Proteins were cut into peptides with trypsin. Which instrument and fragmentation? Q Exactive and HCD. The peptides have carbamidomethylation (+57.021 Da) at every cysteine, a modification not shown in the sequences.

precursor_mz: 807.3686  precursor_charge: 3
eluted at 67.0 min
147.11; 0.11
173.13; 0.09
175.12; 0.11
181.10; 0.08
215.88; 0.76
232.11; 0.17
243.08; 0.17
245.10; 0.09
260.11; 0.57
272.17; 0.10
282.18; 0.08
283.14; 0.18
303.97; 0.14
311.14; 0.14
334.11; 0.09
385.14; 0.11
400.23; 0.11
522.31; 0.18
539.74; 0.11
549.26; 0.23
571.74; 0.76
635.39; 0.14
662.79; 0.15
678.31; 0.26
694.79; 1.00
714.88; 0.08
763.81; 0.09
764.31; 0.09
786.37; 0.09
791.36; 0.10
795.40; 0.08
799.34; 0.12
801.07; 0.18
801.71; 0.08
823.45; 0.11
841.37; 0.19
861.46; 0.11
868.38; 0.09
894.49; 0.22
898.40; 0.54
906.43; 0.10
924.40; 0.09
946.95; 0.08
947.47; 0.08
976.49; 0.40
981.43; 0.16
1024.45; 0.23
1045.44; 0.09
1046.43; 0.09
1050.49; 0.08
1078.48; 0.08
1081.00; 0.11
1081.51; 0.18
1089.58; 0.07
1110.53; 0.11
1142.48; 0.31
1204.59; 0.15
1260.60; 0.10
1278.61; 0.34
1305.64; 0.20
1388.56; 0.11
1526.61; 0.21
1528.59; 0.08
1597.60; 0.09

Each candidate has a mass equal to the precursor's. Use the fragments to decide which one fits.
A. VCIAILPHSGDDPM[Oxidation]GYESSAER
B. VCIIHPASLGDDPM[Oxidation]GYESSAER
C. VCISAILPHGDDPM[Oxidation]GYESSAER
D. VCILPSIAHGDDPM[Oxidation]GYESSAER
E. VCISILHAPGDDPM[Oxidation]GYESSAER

Result: E, VCISILHAPGDDPM[Oxidation]GYESSAER.

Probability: 99%
Assigned peaks:
mz,ion
175.12,y1
549.26,y5
678.31,y6
841.37,y7
898.40,y8
1045.44,y9
1142.48,y10
571.74,y10^2
1526.61,y14
763.81,y14^2
924.40,y17^2
1024.45,y19^2
1081.00,y20^2
260.11,b2
823.45,b7
894.49,b8
1278.61,b12
981.43,y9-CH4SO
1078.48,y10-CH4SO
539.74,y10-CH4SO^2
1260.60,b12-H2O
232.11,a2
245.10,internal PM[Oxidation]
385.14,internal PGDD
764.31,y14^2 13C
1081.51,y20^2 13C